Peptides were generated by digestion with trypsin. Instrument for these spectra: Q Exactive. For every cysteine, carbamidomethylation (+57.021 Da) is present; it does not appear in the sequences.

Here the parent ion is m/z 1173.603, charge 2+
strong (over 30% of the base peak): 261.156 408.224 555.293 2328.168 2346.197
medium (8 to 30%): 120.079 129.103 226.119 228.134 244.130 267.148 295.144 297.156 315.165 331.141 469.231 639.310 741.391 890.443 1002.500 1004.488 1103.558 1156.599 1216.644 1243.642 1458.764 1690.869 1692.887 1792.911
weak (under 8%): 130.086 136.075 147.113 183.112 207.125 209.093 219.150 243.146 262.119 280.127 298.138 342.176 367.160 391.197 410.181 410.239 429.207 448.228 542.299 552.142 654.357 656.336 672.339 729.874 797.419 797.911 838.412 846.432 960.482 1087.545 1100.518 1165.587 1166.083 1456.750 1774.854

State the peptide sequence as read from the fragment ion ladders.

The 2+ precursor at m/z 1173.603 corresponds to a neutral mass of 2345.191 Da.

y series read C-terminus first; origin at water plus a proton (19.018):
y1 147.113: +128.095 = K
y2 261.156: +114.043 = N
y3 408.224: +147.068 = F
y4 555.293: +147.069 = F
y5 654.357: +99.064 = V
y6 741.391: +87.034 = S
y8 1002.500: +261.109 = possibly F + N
y10 1243.642: +241.142 = possibly L/I + Q
y12 1456.750: +213.108 = possibly G + R, or N + V
y14 1690.869: +234.119 = possibly A + Y, or F + S, or H + P
From the end of the y ladder to the whole peptide (MH+): 655.33 = a gap that this step does not resolve

The b ladder begins at 1.007 (a proton) and is read from the N-terminus:
b2 228.134: +227.127 = possibly A + R, or L/I + N, or Q + V
b3 315.165: +87.031 = S
b5 542.299: +227.134 = possibly A + R, or L/I + N, or Q + V
b6 656.336: +114.037 = N
b8 890.443: +234.107 = possibly A + Y, or F + S, or H + P
b9 1004.488: +114.045 = N
b10 1103.558: +99.070 = V
b11 1216.644: +113.086 = L/I

Between the cleavages of b 1216.644 and y 1002.500, by the precursor mass: 128.06 = Q

Combined: <gap 227.127>S<gap 227.134>N<gap 234.107>NVLQ<gap 261.109>SVFFNK. These steps give only the mass of each gap. Each L may be isoleucine.

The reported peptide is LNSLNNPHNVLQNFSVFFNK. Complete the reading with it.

227.127 = LN (calculated 227.127)
227.134 = LN (calculated 227.127)
234.107 = PH (calculated 234.112)
261.109 = NF (calculated 261.111)
Whole peptide: calculated 2345.192 Da, measured 2345.191.

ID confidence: 99%
What each peak is: y1 147.113, y2 261.156, y3 408.224, y4 555.293, y5 654.357, y6 741.391, y8 1002.500, y10 1243.642, y12 1456.750, y13++ 797.419, y14 1690.869, b2 228.134, b3 315.165, b5 542.299, b6 656.336, b8 890.443, b9 1004.488, b10 1103.558, b11 1216.644, b13++ 729.874, y1-H2O 129.103, y1-NH3 130.086, y2-H2O 243.146, y2-NH3 244.130, y3-NH3 391.197, b3-H2O 297.156, b3-NH3 298.138, b4-H2O 410.239, b6-NH3 639.310, b15-NH3++ 838.412, p 2346.197, int NF 262.119, int FF-CO 267.148, int FF 295.144, int LNN 342.176, int NSLN 429.207, int PHNV 448.228, immonium F 120.079